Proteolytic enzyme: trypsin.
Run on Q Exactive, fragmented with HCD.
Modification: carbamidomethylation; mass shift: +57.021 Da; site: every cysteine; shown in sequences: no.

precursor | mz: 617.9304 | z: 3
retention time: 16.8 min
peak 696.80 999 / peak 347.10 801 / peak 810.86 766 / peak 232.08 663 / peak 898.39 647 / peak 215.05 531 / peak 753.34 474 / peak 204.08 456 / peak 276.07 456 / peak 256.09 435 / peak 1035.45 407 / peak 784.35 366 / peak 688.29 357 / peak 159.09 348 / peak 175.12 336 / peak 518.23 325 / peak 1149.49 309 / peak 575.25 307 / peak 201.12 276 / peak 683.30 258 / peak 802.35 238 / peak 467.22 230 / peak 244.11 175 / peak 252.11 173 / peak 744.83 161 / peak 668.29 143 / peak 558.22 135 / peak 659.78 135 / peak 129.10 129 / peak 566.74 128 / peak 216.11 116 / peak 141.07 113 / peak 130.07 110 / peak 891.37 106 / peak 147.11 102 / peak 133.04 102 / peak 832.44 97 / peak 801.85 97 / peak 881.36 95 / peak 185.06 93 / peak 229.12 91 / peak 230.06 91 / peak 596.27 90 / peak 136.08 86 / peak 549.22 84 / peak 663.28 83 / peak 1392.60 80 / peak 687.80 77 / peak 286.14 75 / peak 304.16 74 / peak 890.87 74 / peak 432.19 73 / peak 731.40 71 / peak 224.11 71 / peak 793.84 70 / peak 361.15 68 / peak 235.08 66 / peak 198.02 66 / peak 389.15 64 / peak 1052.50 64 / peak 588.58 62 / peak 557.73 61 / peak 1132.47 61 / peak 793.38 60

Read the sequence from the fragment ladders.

Precursor: m/z 617.9304; charge: 3+; neutral mass: 1850.769 Da.

y fragments, read from the C-terminus, starting with one water and one proton (19.018):
y1 175.12: +156.10 = R
y2 304.16: +129.04 = E
y3 467.22: +163.06 = Y
y4 596.27: +129.05 = E
y5 683.30: +87.03 = S
y6 784.35: +101.05 = T
y7 898.39: +114.04 = N
y8 1035.45: +137.06 = H
y9 1149.49: +114.04 = N
y11 1392.60: +243.11 = a gap that may be D + K, or G + W (this step gives no order)
From the final y ion to the whole peptide (MH+): 459.18 = a gap (residues unknown)

b ions, from the N-terminus, starting at a proton (1.007):
b2 232.08: +231.07 = a gap that may be A + C(+57.02) (this step gives no order)
b3 347.10: +115.02 = D

Across the two ladders, b 347.10 to the complement of y 1392.60: 113.08 = L/I

The steps fix <gap 231.07>DL<gap 243.11>NHNTSEYER, where a mass stands for residues that they leave open. Each L may be isoleucine.

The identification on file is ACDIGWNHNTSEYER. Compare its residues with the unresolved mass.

AC(cam) accounts for the 231.07 gap (calc. 231.068).
GW accounts for the 243.11 gap (calc. 243.101).
Its calculated mass is 1850.764 Da, and the precursor gives 1850.769.

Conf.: very strong, 99%
Peak annotations: imm(C(cam)) at 133.04, imm(Y) at 136.08, imm(W) at 159.09, y1+ at 175.12, int. DI-CO at 201.12, a2+ at 204.08, int. GW-CO at 216.11, int. NH-CO at 224.11, int. DI at 229.12, b2+ at 232.08, int. GW at 244.11, int. NH at 252.11, int. CD at 276.07, int. DIG at 286.14, y2+ at 304.16, b3+ at 347.10, int. CDI at 389.15, y3+ at 467.22, y8++ at 518.23, y9-NH3++ at 566.74, y9++ at 575.25, y4+ at 596.27, y10-NH3++ at 659.78, y10++ at 668.29, y5+ at 683.30, y11-H2O++ at 687.80, y11-NH3++ at 688.29, y11++ at 696.80, y12-NH3++ at 744.83, y12++ at 753.34, y6+ at 784.35, y13-H2O++ at 801.85, y13-NH3++ at 802.35, y13++ at 810.86, y7-NH3+ at 881.36, y14++ at 890.87, y14++ iso1 at 891.37, y7+ at 898.39, y8+ at 1035.45, y9-NH3+ at 1132.47, y9+ at 1149.49, y11+ at 1392.60